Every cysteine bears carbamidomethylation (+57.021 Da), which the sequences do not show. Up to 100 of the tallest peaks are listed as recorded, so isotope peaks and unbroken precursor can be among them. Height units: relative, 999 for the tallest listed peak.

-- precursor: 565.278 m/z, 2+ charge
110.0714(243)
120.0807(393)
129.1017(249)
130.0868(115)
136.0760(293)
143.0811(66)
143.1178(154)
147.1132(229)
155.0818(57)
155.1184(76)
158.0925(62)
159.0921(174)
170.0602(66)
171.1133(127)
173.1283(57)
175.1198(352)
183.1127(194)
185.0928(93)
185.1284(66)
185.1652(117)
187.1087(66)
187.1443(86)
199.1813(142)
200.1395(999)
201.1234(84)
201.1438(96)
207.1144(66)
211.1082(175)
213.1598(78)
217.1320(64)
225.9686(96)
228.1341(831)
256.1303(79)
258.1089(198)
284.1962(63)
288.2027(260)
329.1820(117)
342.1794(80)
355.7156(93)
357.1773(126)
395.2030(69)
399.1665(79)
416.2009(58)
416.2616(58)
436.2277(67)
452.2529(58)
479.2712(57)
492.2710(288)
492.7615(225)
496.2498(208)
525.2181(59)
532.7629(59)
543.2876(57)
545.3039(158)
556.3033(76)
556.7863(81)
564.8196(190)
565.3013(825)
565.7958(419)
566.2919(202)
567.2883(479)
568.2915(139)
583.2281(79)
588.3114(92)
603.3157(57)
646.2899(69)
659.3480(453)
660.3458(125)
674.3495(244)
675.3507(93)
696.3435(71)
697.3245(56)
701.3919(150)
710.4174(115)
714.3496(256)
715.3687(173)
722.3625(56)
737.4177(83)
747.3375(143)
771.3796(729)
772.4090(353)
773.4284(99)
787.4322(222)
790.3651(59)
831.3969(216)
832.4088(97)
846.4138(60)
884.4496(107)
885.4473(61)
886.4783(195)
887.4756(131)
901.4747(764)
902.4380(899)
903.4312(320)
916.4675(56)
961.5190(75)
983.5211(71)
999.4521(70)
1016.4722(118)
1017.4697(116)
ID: LNMGFATYGR - 0.99
Mods: none | Chemical formula: C50H76N14O14S | Calculated monoisotopic mass: 1128.5386 Da | Explained intensity: 31% | Neutral mass: 1128.541 Da | Order not shown by the fragments: Y8-G9
Fragment assignments:
120.0807 imm. F
136.0760 imm. Y
158.0925 y1-NH3
175.1198 y1
200.1395 a2
201.1438 a2 M+1
211.1082 b2-NH3
228.1341 b2
395.2030 y3
399.1665 b4-NH3
416.2009 b4
496.2498 y4
567.2883 y5
568.2915 y5 M+1
696.3435 y6-H2O
697.3245 y6-NH3
714.3496 y6
771.3796 y7
999.4521 y9-NH3
1016.4722 y9
1017.4697 y9 M+1

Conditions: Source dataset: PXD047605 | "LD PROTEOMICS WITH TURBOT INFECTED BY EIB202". Organism(s): Scophthalmus maximus. The sample: material: liver lipid droplets; time: 48 hours post-injection; treatment: PBS injection (control). Proteins were cut into peptides with trypsin. Spectra from Q Exactive HF, fragmentation method HCD.